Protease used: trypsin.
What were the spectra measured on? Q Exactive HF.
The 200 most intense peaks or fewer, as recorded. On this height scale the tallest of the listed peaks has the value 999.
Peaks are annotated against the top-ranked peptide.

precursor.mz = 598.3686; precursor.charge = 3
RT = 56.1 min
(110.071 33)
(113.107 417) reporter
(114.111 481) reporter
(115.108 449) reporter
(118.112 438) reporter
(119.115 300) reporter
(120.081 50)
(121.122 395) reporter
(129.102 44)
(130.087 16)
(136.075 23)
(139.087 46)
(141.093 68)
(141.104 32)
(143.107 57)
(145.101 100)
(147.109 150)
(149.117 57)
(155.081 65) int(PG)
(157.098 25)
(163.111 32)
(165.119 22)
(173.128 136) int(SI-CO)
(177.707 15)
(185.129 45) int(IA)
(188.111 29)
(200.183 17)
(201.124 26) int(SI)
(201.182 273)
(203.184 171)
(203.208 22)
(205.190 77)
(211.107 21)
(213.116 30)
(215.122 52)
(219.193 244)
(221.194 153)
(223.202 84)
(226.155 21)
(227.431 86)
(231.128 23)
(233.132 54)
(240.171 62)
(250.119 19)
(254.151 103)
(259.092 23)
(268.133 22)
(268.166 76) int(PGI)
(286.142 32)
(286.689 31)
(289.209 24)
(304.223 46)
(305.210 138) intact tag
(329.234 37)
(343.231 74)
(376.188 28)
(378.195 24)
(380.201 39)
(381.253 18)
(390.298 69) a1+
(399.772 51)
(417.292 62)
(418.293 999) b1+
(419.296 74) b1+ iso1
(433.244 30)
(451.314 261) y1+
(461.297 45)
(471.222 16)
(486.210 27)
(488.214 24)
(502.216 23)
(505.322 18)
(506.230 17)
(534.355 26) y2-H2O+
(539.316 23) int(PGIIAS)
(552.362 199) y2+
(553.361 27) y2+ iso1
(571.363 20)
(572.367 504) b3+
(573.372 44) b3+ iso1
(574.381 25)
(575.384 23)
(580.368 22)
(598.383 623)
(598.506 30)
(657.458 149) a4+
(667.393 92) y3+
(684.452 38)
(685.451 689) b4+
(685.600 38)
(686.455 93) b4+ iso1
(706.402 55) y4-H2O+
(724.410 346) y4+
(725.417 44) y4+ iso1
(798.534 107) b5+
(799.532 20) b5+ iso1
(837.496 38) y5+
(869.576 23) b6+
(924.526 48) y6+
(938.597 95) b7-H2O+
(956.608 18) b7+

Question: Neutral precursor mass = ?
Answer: From (m/z − 1.00728) × 3 we get 1792.084 Da.

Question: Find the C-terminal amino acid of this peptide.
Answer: K, lysine.

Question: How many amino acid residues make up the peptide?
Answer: It has 12 residues.

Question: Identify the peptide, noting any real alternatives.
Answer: (+304.21)-LPGIIASIGDTK(+304.21) [99%]